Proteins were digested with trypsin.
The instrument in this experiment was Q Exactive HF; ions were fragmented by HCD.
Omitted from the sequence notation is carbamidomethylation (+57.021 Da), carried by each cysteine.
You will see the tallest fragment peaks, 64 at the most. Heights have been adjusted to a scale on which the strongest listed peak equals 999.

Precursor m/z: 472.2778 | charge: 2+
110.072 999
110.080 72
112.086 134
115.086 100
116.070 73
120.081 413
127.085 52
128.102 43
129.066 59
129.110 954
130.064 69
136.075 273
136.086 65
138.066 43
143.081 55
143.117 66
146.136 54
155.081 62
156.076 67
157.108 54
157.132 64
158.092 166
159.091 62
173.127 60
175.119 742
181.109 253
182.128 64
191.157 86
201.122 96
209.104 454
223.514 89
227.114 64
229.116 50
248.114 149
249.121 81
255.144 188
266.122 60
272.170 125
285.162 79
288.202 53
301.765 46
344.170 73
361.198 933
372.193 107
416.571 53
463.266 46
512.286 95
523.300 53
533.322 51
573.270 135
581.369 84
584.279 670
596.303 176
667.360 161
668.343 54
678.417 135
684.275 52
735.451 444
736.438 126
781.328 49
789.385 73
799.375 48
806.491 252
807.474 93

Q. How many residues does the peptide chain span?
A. A total of 9 residues.

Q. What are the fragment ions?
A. {"110.07": "H immonium", "112.09": "R-NH3 immonium", "157.11": "y1-H2O+", "158.09": "y1-NH3+", "175.12": "y1+", "181.11": "a2+", "209.10": "b2+", "248.11": "b3-H2O+", "255.14": "y2-NH3+", "266.12": "b3+", "272.17": "y2+", "463.27": "precursor-H2O++", "581.37": "y5+", "678.42": "y6+", "735.45": "y7+", "806.49": "y8+"}

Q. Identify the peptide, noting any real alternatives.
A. HAGPPVLPR, probability 99%

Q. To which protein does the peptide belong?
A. E3 ubiquitin-protein ligase HECW2 (HECW2, Q9P2P5), residues 1052 to 1060.

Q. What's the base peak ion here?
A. Assignment for m/z 110.072: H immonium, i.e. the immonium ion of histidine.